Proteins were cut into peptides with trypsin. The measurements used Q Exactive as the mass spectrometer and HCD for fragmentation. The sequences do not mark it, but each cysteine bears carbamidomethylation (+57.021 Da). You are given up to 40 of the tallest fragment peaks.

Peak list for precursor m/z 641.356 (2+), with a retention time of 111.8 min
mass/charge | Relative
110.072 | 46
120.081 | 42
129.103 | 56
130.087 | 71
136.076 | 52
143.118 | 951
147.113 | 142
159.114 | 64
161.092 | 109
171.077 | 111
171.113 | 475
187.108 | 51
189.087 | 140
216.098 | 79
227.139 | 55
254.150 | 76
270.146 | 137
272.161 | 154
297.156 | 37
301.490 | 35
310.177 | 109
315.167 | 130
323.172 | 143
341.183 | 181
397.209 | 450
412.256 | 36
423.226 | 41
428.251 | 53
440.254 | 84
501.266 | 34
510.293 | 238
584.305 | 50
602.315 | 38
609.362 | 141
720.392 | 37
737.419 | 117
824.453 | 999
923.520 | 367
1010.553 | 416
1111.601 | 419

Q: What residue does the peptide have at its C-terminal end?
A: It is lysine (K).

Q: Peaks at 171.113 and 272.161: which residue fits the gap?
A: The interval measures 101.048 and matches threonine (T), residue mass 101.048.

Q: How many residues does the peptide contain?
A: The peptide has 12 residues.

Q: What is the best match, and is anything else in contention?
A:
1) GITSVSQVISYK: 99%

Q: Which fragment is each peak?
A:
- 824.453: y7
- 143.118: a2
- 171.113: b2
- 397.209: y3
- 1111.601: y10
- 1010.553: y9
- 923.520: y8
- 510.293: y4
- 341.183: b4-H2O
- 272.161: b3
- 147.113: y1
- 609.362: y5
- 189.087: TS internal
- 315.167: VSQ internal
- 737.419: y6
- 171.077: TS-H2O internal
- 310.177: y2
- 161.092: TS-CO internal
- 440.254: b5-H2O
- 216.098: SQ internal
- 254.150: b3-H2O
- 130.087: y1-NH3
- 159.114: SV-CO internal
- 129.103: y1-H2O
- 428.251: SQVI internal
- 136.076: Imm-Y
- 187.108: SV internal
- 297.156: VSQ-H2O internal
- 720.392: y6-NH3

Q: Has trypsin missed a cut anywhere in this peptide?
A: Missed cleavages: none.

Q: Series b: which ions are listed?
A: b2 and b3.

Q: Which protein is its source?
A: Ribosomal L1 domain-containing protein 1 (RSL1D1, A0A8V0ZD69, Gallus gallus), residues 99 to 110.